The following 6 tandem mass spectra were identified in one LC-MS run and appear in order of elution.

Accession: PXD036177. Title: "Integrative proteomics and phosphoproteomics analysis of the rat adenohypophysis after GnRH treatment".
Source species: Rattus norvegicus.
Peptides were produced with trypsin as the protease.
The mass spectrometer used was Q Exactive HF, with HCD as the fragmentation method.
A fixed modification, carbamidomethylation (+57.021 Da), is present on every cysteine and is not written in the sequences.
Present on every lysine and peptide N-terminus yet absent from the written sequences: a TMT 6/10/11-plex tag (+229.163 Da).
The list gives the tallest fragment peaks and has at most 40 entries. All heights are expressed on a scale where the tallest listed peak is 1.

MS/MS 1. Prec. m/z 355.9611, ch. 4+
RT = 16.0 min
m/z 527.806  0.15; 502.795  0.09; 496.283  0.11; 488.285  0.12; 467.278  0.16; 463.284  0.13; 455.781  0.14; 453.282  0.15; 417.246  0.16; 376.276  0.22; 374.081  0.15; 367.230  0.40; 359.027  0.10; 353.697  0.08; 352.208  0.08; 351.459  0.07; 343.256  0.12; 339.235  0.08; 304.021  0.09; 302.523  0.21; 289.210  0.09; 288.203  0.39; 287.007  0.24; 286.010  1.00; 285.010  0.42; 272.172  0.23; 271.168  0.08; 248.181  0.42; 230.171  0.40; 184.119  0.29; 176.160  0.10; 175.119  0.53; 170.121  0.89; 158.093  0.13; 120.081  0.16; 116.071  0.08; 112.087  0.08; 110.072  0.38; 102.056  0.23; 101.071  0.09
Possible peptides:
1) HEARPLAELR (very high)
Protein match: PML nuclear body scaffold (Pml, F1M589) | Observed mass: 1419.815 Da
Peaks accounted for: 102.056 E immonium; 110.072 H immonium; 112.087 R-NH3 immonium; 158.093 y1-NH3; 175.119 y1; 184.119 b1++; 230.171 tag ion; 288.203 y2; 339.235 a1; 351.459 p-H2O++++; 352.208 y9+++; 353.697 b4-NH3++; 367.230 b1; 417.246 y3; 463.284 y8++; 467.278 b6++; 488.285 y4; 502.795 b7++; 527.806 y9++

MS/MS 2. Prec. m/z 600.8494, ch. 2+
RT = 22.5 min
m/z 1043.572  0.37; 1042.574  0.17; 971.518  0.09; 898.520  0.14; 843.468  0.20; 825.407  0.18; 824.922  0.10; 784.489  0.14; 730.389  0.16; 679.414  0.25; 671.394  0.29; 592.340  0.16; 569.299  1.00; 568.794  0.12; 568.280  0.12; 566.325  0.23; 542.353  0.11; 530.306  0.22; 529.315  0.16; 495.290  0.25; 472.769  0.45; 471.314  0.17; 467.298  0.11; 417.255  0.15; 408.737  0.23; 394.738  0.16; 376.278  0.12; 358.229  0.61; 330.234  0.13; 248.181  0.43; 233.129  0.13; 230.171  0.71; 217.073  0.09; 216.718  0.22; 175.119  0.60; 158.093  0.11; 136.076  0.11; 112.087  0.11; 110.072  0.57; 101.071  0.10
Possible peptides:
1) QIAELNQR (very high)
Protein match: TBC1 domain family member 2A (Tbc1d2, B5DFA1) | Observed mass: 1199.684 Da
Peaks accounted for: 101.071 Q immonium; 112.087 R-NH3 immonium; 158.093 y1-NH3; 175.119 y1; 230.171 tag ion; 330.234 a1; 358.229 b1; 471.314 b2; 530.306 y4; 542.353 b3; 592.340 p-NH3++; 671.394 b4; 730.389 y6; 843.468 y7; 898.520 b6

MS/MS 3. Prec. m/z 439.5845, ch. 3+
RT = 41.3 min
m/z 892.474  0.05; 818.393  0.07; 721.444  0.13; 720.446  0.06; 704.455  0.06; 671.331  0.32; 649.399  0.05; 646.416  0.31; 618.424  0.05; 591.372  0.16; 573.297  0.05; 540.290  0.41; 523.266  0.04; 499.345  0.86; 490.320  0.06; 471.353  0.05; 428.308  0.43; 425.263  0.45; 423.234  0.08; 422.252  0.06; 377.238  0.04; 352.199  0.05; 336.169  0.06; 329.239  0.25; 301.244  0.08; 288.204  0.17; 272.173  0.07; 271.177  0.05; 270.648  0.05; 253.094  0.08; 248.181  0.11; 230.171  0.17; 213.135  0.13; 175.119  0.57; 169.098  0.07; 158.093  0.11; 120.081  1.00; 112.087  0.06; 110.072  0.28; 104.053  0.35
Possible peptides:
1) VVAFMDHIR (very high)
Observed mass: 1315.732 Da
Peaks accounted for: 104.053 M immonium; 110.072 H immonium; 112.087 R-NH3 immonium; 120.081 F immonium; 158.093 y1-NH3; 175.119 y1; 213.135 y3++; 230.171 tag ion; 253.094 int. DH; 270.648 y4++; 271.177 y2-NH3; 288.204 y2; 301.244 a1; 329.239 b1; 336.169 y5++; 425.263 y3; 428.308 b2; 471.353 a3; 499.345 b3; 523.266 y4-NH3; 540.290 y4; 618.424 a4; 646.416 b4; 671.331 y5; 818.393 y6; 892.474 b6

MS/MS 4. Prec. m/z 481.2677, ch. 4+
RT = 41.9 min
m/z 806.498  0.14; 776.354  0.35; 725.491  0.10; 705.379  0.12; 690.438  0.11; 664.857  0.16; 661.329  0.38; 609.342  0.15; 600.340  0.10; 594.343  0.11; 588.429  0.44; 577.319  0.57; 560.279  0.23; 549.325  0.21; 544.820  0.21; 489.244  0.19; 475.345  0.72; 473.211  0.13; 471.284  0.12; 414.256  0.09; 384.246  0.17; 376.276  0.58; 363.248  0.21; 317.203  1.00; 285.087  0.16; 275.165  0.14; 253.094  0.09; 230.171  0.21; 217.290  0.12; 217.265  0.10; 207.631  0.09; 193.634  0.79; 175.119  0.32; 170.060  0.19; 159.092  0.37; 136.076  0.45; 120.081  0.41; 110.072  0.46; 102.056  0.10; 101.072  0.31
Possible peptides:
1) SPYQEFTDHLVK (very high)
Observed mass: 1921.042 Da
Peaks accounted for: 101.072 Q immonium; 102.056 E immonium; 110.072 H immonium; 120.081 F immonium; 136.076 Y immonium; 230.171 tag ion; 253.094 int. DH; 317.203 b1; 363.248 y4++; 376.276 y1; 414.256 b2; 471.284 y6++; 475.345 y2; 544.820 y7++; 549.325 a3; 577.319 b3; 588.429 y3; 600.340 y8-H2O++; 609.342 y8++; 664.857 y9-NH3++; 705.379 b4; 725.491 y4

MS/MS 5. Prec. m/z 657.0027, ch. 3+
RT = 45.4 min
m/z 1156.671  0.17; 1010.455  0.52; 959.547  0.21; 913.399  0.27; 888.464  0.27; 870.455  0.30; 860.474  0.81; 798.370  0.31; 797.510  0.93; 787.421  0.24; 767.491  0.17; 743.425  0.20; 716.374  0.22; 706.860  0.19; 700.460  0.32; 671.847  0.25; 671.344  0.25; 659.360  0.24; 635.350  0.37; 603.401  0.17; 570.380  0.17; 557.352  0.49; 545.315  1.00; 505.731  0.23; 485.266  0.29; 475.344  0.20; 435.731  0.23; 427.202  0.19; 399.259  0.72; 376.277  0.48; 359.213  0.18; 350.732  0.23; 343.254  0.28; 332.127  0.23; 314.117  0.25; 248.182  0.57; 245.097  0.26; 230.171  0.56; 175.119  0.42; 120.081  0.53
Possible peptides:
1) EPLSFGVPDGSTGFSSR (high)
Protein match: Receptor-binding cancer antigen expressed on SiSo cells (Ebag9, Q5PQP2) | Observed mass: 1967.986 Da
Peaks accounted for: 120.081 F immonium; 175.119 y1; 230.171 tag ion; 359.213 b1; 505.731 y10++; 798.370 y8; 860.474 b6; 913.399 y9; 959.547 b7; 1010.455 y10
Likely also present: GTEAAGATVVEAVPM(+15.99)SLPPQVK, charge 4, m/z 657.37; its peaks: 376.277 y1; 475.344 y2; 603.401 y3; 659.360 b5; 700.460 y4; 716.374 b6; 787.421 b7; 797.510 y5; 888.464 b8

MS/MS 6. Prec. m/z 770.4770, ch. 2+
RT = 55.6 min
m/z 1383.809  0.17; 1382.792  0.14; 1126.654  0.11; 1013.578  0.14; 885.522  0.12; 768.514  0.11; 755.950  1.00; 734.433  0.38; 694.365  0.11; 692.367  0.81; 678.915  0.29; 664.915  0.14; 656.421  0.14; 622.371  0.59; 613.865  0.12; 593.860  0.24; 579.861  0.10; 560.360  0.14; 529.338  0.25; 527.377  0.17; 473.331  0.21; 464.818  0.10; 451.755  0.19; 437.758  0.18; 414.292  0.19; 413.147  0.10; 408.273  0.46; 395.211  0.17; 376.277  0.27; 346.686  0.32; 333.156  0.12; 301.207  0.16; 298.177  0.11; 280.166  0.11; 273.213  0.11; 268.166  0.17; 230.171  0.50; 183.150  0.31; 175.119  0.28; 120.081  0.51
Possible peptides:
1) ALIQLLAAAAAER (high)
Protein match: Poly(ADP-ribose) glycohydrolase (Parg, Q9QYM2) | Observed mass: 1538.939 Da
Peaks accounted for: 175.119 y1; 230.171 tag ion; 273.213 a1; 301.207 b1; 414.292 b2; 527.377 b3; 768.514 b5; 885.522 y9; 1013.578 y10; 1126.654 y11